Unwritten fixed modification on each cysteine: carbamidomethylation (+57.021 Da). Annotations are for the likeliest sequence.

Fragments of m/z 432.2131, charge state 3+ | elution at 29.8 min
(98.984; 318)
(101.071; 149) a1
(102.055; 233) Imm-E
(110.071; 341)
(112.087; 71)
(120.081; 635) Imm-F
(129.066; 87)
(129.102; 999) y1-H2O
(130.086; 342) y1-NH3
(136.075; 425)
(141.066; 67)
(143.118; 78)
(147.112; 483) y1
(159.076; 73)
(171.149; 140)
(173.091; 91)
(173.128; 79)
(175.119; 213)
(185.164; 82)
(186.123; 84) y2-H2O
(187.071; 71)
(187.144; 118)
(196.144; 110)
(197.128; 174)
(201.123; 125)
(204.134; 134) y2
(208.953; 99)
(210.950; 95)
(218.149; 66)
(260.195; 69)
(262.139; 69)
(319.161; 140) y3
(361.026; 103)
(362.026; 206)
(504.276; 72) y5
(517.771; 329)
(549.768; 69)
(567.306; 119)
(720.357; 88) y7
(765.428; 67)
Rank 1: QLFGESEGKDGK
Assignment confidence: 0.90
Modifications: none | Molecular formula: C55H87N15O21 | Calculated mass: 1293.6201 Da | Precursor neutral mass: 1293.617 Da

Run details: The proteins were cleaved with trypsin. Precursors were fragmented using HCD; instrument: Q Exactive Plus.